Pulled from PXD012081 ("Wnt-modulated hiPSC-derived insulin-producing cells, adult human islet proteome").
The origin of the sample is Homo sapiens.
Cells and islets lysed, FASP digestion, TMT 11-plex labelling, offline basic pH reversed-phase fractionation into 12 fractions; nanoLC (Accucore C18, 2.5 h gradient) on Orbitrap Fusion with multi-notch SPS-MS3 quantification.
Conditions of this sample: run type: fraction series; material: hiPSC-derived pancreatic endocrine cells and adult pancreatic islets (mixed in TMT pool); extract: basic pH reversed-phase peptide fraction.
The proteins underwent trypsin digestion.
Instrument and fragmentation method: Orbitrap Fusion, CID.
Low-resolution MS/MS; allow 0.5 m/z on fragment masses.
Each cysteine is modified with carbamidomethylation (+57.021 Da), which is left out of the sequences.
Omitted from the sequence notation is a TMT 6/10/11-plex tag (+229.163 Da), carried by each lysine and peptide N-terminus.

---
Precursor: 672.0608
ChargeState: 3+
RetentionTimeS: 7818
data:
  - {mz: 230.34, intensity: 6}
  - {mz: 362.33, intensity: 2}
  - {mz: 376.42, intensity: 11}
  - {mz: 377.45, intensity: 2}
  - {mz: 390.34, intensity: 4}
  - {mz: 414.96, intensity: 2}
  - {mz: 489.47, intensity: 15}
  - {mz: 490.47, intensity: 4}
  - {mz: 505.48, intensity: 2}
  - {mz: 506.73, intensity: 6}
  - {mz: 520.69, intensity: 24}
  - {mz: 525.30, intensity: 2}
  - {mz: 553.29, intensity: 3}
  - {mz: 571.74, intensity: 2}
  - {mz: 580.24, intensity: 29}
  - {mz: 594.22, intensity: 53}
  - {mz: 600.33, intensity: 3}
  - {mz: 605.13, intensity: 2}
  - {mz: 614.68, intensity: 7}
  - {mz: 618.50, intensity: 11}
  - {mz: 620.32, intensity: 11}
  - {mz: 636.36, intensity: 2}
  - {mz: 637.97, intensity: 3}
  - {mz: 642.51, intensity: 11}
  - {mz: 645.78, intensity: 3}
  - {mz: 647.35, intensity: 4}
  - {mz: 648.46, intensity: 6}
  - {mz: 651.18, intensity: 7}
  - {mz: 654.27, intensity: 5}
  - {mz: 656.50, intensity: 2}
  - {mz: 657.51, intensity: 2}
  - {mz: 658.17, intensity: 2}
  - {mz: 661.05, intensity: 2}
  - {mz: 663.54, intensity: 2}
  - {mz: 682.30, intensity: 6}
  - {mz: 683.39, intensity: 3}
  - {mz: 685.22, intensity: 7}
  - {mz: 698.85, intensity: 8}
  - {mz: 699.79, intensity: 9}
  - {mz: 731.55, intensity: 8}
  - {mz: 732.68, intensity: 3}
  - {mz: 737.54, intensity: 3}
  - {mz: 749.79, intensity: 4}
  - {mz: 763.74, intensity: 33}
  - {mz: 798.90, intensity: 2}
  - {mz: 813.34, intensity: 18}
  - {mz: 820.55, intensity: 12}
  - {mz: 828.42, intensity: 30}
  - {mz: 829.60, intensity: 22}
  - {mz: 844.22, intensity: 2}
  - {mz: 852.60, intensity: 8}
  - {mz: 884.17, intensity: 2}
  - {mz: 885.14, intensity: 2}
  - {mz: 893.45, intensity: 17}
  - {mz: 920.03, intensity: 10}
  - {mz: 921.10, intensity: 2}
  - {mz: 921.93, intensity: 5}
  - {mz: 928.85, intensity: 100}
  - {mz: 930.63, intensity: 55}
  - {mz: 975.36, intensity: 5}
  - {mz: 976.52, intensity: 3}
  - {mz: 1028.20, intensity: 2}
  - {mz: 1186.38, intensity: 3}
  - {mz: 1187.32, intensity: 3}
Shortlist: {"CYEKFPLELK": "99%"}
Chemical formula: C86[13C]12H155N16[15N]3O23S
Explained intensity: 34%
Cleavages seen: 9 of 9
Observed mass: 2013.161 Da
Residues whose order the peaks leave open: none
Ions assigned: y1 +K = 376.42; y2 +L = 489.47; y3 +E = 618.50; y4 +L = 731.55; y5²⁺ +P = 414.96; y9²⁺ = 813.34; b1 +C = 390.34; b2 +Y = 553.29; b3 +E = 682.30; b4²⁺ +K = 520.69; b5²⁺ +F = 594.22; b6²⁺ +P = 642.51; b8²⁺ +LE = 763.74; a1 = 362.33; a2 = 525.30; y1 iso1 = 377.45; y2 iso1 = 490.47; b3 iso1 = 683.39; y4 iso1 = 732.68